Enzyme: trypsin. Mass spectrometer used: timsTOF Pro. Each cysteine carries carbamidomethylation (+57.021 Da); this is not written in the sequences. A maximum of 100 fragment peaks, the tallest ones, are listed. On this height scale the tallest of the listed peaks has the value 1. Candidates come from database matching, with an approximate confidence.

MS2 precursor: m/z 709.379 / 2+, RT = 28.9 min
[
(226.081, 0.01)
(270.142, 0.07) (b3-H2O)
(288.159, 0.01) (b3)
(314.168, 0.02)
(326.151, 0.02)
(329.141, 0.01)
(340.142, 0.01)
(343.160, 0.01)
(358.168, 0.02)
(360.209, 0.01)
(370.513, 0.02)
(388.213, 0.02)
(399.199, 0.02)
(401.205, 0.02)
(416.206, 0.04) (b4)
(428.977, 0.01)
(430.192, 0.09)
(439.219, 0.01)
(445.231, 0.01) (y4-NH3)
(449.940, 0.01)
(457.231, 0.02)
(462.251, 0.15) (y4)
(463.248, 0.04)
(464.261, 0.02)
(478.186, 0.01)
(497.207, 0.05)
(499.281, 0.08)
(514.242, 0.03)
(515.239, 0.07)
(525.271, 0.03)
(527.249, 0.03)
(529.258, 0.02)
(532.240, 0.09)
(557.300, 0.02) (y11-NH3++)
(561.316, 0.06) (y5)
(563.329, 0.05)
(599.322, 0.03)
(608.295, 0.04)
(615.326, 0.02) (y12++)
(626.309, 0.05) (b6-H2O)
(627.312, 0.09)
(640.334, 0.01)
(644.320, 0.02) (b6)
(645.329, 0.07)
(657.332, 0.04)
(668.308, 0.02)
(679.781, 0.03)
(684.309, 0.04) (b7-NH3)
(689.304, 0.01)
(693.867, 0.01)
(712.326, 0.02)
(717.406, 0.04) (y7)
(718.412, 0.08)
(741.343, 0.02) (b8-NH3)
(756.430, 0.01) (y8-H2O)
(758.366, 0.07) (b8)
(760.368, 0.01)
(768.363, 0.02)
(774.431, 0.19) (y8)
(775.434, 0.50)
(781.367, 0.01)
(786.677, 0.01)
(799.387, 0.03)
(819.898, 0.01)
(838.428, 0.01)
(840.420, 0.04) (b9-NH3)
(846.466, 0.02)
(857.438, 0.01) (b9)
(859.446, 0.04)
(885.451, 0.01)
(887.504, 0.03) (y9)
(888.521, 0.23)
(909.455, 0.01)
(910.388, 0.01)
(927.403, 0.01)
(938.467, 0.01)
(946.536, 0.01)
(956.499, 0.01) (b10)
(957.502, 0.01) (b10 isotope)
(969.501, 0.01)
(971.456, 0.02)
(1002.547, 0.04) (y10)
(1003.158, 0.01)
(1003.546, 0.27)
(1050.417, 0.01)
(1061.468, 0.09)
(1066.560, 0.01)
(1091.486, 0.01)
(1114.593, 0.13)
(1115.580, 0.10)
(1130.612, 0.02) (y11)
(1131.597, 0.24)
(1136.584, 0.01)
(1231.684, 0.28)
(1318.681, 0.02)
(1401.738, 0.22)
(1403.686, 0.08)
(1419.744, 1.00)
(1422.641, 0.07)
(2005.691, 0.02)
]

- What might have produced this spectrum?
  TSVQDLGGVVDVTK
Confidence in the match: 0.99
Also possible: -

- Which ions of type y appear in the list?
  y4, y5, y7, y8, y9, y10, y11 and y12.